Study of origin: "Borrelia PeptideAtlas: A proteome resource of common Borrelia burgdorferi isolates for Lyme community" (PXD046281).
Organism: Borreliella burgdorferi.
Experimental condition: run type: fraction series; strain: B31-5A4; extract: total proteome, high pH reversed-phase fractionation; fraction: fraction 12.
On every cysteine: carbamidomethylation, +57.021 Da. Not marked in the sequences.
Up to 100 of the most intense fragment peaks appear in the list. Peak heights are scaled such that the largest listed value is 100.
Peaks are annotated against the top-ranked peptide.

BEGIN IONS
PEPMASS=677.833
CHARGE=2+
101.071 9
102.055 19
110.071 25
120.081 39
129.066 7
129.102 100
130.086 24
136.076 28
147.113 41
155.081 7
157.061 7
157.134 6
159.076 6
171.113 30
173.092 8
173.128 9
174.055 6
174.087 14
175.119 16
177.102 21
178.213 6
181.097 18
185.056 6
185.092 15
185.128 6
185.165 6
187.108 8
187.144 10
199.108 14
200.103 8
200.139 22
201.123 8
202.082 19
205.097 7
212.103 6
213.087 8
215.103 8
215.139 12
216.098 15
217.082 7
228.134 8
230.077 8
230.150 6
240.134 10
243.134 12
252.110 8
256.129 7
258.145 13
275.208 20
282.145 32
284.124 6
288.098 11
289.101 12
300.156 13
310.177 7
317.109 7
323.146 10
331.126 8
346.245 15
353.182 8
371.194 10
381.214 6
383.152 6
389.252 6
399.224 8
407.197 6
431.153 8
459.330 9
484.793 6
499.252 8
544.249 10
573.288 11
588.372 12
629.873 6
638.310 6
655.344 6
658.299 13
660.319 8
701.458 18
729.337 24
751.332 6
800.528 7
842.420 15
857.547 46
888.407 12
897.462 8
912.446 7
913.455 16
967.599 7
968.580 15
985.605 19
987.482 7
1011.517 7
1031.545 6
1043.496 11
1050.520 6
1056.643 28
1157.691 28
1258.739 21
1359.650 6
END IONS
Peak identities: nothing assigned
Putative peptide: not identified
Neutral mass: 1353.651 Da